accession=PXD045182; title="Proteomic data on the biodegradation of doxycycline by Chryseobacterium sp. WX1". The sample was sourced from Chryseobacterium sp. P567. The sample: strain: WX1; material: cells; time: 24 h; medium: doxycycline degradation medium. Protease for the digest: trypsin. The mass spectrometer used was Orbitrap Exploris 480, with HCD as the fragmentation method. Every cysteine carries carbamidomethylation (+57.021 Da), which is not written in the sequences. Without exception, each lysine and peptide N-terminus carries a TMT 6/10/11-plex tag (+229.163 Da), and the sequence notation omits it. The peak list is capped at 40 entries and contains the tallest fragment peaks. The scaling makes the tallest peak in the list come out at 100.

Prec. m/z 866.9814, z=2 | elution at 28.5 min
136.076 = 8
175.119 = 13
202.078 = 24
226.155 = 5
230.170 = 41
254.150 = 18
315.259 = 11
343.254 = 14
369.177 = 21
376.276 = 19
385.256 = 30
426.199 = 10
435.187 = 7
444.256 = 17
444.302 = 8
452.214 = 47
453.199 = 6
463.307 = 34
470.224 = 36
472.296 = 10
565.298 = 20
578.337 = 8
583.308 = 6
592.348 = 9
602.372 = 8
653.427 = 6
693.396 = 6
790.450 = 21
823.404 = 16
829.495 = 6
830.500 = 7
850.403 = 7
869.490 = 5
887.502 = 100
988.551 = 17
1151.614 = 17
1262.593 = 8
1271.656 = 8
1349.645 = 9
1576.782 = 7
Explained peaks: {"y1": 376.276, "y2": 463.307, "y3": 578.337, "b1": 343.254, "b2": 444.302, "b4": 602.372, "b6": 829.495, "y9-H2O": 1271.656, "a1": 315.259, "immonium Y": 136.076, "whole tag": 230.170}
Interpretation: ITASVQYYN(deam)SK
Assignment confidence: high
Other candidates: none
Chemical formula: C73[13C]8H127N15[15N]2O24 | Theoretical neutral mass: 1731.9449 Da | Precursor mass error: +1.9 ppm | Explained intensity: 25% | Bonds covered: 7 of 10